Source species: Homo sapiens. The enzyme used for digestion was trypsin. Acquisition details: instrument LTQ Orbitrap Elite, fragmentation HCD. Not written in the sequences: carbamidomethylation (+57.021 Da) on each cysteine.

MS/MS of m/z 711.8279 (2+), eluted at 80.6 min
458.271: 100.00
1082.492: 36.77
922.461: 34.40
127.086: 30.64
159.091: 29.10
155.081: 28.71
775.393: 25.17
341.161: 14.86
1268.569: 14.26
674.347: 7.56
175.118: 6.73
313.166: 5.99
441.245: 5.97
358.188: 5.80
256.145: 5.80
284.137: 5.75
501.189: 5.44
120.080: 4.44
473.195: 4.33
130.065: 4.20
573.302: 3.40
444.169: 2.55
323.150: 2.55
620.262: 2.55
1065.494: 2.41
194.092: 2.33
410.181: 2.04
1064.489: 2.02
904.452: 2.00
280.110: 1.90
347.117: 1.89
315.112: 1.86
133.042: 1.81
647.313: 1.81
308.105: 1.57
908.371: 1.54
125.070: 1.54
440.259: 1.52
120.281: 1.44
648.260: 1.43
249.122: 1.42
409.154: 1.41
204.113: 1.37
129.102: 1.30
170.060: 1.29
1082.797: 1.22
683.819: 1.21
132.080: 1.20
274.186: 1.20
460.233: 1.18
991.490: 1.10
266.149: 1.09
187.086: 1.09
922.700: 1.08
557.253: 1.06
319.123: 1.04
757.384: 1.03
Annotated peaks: 175.118 y1 +R; 274.186 y2 +V; 458.271 y4 +PS; 573.302 y5 +D; 674.347 y6 +T; 775.393 y7 +T; 922.461 y8 +F; 1082.492 y9 +C; 1268.569 y10 +W; 155.081 b2 +GP; 341.161 b3 +W; 501.189 b4 +C; 648.260 b5 +F; 440.259 y4-H2O; 441.245 y4-NH3; 757.384 y7-H2O; 904.452 y8-H2O; 1064.489 y9-H2O; 323.150 b3-H2O; 127.086 a2; 313.166 a3; 473.195 a4; 620.262 a5; 249.122 int. FT; 256.145 int. PW-CO; 280.110 int. CF-CO; 284.137 int. PW; 308.105 int. CF; 319.123 int. WC-CO; 347.117 int. WC; 409.154 int. CFT; 444.169 int. PWC; 120.080 immonium F; 133.042 immonium C(cam); 159.091 immonium W; 1065.494 y9-H2O isotope
Best hit: GPWCFTTDPSVR (confidence 99%)
Mods: only the fixed ones | Elemental formula: C63H91N17O19S | Calculated mass: 1421.6398 Da | Precursor mass error: +1.0 ppm | Explained intensity: 92% | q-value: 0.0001 | From protein: Plasminogen (PLG, P00747) | Residues: 434-445 | Taxon: Homo sapiens | Stretches of unproven order: G1-P2, P9-S10